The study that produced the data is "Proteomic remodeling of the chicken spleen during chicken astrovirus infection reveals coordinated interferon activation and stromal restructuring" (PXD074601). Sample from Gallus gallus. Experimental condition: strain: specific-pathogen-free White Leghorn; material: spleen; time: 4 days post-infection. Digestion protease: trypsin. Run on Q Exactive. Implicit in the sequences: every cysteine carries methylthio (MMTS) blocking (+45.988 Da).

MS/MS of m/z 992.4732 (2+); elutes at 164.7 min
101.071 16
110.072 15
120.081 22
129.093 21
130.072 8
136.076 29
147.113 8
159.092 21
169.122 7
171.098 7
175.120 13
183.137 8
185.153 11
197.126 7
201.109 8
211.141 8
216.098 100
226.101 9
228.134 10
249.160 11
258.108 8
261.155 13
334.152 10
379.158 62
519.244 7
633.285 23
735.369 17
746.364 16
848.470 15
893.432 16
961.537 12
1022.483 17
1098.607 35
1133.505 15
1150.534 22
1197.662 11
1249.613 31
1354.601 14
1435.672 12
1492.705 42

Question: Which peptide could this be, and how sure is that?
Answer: TNYIGWVQEFLNEENK
Certainty: 99%

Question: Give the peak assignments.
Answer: y1 (147.113) | y2 (261.155) | y4 (519.244) | y5 (633.285) | y6 (746.364) | y7 (893.432) | y8 (1022.483) | y9 (1150.534) | y10 (1249.613) | y11 (1435.672) | y12 (1492.705) | b2 (216.098) | b3 (379.158) | y9-NH3 (1133.505) | VQ internal (228.134) | QE internal (258.108) | imm. Q (101.071) | imm. F (120.081) | imm. Y (136.076) | imm. W (159.092)

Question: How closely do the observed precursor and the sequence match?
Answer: Calc. m/z 992.4760, error -2.8 ppm.

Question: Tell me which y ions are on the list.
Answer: y1, y2, y4, y5, y6, y7, y8, y9, y10, y11 and y12.

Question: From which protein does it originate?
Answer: Formin like 1 (FMNL1, A0A8V0ZV84), residues 229 to 244.

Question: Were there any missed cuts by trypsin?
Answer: There are none.